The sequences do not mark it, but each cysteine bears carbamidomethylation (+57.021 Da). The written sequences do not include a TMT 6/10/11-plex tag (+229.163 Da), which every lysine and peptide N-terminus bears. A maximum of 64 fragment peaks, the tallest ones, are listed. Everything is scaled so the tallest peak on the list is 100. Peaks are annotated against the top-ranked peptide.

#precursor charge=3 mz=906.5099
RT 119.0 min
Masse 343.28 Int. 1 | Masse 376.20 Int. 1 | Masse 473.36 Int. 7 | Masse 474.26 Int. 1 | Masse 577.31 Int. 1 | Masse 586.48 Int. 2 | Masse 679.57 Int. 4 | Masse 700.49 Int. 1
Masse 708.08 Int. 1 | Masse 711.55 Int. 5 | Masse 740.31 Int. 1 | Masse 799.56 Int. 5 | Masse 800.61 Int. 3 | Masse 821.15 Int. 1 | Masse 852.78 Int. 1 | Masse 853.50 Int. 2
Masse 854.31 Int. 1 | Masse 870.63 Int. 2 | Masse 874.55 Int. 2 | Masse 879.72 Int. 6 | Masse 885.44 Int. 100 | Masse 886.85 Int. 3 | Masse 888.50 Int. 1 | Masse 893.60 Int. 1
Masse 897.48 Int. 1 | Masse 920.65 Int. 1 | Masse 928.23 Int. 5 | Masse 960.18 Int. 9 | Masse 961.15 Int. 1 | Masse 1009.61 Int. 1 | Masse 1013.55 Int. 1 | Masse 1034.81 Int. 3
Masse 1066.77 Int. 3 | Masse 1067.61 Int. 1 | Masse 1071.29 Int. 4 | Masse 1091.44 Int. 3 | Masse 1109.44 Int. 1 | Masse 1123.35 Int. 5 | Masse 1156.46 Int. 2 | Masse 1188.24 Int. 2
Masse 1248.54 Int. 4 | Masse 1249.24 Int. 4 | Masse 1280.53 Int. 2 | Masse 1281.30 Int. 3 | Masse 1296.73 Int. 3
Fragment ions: y2 at 473.36, y5 at 799.56, y10 at 1296.73, y16++ at 1071.29, y18++ at 1188.24, b9++ at 711.55, b14++ at 960.18, b16++ at 1066.77, b17++ at 1123.35, y2 13C at 474.26, y5 13C at 800.61
Sequences that fit: {"ISM[+15.9949]PGFKGEGPEVDVNLPK": "firm, 99%"}
Modifications: oxidation on M3
Monoisotopic mass: 2716.5078 Da
Explained intensity: 21%
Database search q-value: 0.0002
Protein: Neuroblast differentiation-associated protein AHNAK (AHNAK, Q09666)
Order not shown by the fragments: S2-M3, P4-E9, G10-D14, V15-N16, P18-K19

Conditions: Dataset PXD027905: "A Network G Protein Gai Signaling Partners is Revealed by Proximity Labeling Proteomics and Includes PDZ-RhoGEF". Taxonomy: Homo sapiens. Peptides were produced with trypsin as the protease. Instrument and fragmentation method: Orbitrap Fusion, CID. The fragment scans are low resolution (about ±0.5 m/z).